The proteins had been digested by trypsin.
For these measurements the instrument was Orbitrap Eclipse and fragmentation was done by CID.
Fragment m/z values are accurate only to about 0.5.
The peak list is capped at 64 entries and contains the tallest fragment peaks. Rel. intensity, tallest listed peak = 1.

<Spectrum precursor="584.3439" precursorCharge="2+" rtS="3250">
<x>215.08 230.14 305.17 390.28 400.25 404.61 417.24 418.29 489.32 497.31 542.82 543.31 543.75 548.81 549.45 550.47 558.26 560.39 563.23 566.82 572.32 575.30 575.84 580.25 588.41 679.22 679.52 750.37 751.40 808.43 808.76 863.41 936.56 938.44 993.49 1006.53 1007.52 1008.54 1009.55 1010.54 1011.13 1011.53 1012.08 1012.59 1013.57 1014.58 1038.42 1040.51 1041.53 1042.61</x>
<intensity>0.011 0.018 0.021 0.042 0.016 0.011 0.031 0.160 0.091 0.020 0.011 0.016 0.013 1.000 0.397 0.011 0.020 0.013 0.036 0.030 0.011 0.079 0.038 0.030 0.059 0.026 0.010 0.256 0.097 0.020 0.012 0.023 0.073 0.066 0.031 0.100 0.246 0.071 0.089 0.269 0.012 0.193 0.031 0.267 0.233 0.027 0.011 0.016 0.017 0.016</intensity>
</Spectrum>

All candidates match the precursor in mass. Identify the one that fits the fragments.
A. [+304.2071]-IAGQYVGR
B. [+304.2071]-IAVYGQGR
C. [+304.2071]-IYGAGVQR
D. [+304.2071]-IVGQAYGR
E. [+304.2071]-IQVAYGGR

Best fit: B

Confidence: 99%
Identified fragments:
mz,ion
390.28,a1
417.24,y4
418.29,b1
489.32,b2
563.23,y5-NH3
575.30,parent-H2O++
580.25,y5
588.41,b3
679.22,y6
750.37,y7
808.43,b5
936.56,b6
993.49,b7